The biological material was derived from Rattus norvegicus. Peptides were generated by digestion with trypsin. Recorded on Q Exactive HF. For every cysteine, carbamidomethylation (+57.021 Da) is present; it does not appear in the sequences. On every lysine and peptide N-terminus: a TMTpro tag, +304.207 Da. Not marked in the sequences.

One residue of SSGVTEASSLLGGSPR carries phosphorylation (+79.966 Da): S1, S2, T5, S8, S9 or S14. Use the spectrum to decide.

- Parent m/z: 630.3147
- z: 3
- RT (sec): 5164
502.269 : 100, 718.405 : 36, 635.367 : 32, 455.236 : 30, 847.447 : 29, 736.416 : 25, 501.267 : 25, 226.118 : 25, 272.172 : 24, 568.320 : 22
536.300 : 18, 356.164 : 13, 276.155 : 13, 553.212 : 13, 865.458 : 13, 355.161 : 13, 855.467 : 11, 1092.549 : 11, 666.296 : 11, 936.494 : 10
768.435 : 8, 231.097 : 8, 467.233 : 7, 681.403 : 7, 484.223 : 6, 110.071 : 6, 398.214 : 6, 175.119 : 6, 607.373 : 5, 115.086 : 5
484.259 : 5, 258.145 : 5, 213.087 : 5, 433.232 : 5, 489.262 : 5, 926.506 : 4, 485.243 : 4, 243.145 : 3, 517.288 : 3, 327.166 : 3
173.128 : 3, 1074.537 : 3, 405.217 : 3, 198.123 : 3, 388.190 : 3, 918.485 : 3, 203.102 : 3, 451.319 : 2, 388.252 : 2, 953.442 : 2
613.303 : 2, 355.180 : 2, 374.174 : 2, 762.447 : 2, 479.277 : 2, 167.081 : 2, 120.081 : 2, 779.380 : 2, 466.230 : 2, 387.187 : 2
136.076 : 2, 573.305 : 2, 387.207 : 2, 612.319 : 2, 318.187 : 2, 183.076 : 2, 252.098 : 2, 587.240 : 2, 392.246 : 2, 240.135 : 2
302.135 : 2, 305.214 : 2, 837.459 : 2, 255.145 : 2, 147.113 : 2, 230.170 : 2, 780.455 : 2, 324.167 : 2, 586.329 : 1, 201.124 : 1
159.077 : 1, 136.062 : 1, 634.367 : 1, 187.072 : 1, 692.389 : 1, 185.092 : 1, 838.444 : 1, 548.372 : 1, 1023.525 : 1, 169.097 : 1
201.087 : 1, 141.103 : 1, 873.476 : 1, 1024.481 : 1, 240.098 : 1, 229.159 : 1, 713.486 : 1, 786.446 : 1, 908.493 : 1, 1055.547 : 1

It is S14, and not S9, that fits y5 at 553.212, y6 at 666.296 and y7 at 779.380. What is seen for y5 at 553.212, y6 at 666.296 and y7 at 779.380 fits S14 and does not fit S8. Agreement with y5 at 553.212, b5 at 736.416 and b6 at 865.458 is found for S14 but not for T5. S14 bears the modification, and the peptide is SSGVTEASSLLGGS[Phospho]PR.

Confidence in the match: 99%
Labelled peaks: {"b5-H2O": 718.41, "b4": 635.37, "y5-H3PO4": 455.24, "b6-H2O": 847.45, "b5": 736.42, "y2": 272.17, "y6-H3PO4": 568.32, "b3": 536.30, "y5": 553.21, "b6": 865.46, "y9-H3PO4": 855.47, "b9-H2O": 1092.55, "y6": 666.30, "b7": 936.49, "y8-H3PO4": 768.44, "internal-TE": 231.10, "y7-H3PO4": 681.40, "y4-H3PO4": 398.21, "y1": 175.12, "a4": 607.37, "internal-GVT": 258.15, "internal-TE-H2O": 213.09, "y10-H3PO4": 926.51, "internal-VT-CO": 173.13, "b7-H2O": 918.49, "internal-TE-CO": 203.10, "y9": 953.44, "b2": 479.28, "y7": 779.38, "internal-GVTE": 387.19, "internal-EA-H2O": 183.08, "b1": 392.25, "internal-GVT-H2O": 240.14, "internal-TEA": 302.14, "intact tag": 305.21, "a6": 837.46, "y2-NH3": 255.15, "internal-VT": 201.12, "internal-AS": 159.08, "b8": 1023.53, "internal-EA": 201.09, "y10": 1024.48, "y11-H3PO4": 1055.55}